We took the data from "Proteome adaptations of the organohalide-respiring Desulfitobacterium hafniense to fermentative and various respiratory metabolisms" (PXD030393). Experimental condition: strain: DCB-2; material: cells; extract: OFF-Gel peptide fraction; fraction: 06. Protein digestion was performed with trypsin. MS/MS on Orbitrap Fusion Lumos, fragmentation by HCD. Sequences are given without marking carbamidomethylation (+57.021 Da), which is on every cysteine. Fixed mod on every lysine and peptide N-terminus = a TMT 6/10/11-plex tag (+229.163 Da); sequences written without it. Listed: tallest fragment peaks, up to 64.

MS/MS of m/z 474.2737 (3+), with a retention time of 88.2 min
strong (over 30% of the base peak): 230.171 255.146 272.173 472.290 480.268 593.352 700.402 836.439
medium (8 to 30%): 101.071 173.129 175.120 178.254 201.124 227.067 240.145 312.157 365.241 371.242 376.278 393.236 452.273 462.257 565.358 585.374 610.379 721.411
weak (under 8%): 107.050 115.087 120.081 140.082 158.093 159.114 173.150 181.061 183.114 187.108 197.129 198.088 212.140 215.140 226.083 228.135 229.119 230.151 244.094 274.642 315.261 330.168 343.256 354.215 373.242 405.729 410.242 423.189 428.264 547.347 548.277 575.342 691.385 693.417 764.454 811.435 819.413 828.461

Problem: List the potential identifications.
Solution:
- YSIQDITVPR | 99%

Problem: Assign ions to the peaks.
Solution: 480.268 is b2, 472.290 is y4, 255.146 is y2-NH3, 836.439 is b5, 593.352 is b3, 272.173 is y2, 700.402 is y6, 230.171 is tag ion, 393.236 is b1, 585.374 is y5, 565.358 is a3, 175.120 is y1, 201.124 is SI internal, 371.242 is y3, 462.257 is b2-H2O, 452.273 is a2, 101.071 is imm(Q), 365.241 is a1, 721.411 is b4, 173.129 is SI-CO internal, 312.157 is DIT-H2O internal, 575.342 is b3-H2O, 244.094 is QD internal, 819.413 is b5-NH3, 811.435 is y7-NH3, 229.119 is DI internal, 158.093 is y1-NH3, 330.168 is DIT internal, 828.461 is y7, 183.114 is SI-H2O internal, 405.729 is y7-H2O 2+, 197.129 is VP internal, 215.140 is IT internal, 228.135 is y4-NH3 2+, 693.417 is a4, 354.215 is y3-NH3

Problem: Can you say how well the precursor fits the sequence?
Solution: m/z calculated: 474.2714. Resulting error: +4.8 ppm.

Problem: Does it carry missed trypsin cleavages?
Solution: The peptide contains none.

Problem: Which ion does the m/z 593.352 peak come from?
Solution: At m/z 593.352 the ion is b3, which denotes the first 3 residues (YSI), charge 1+.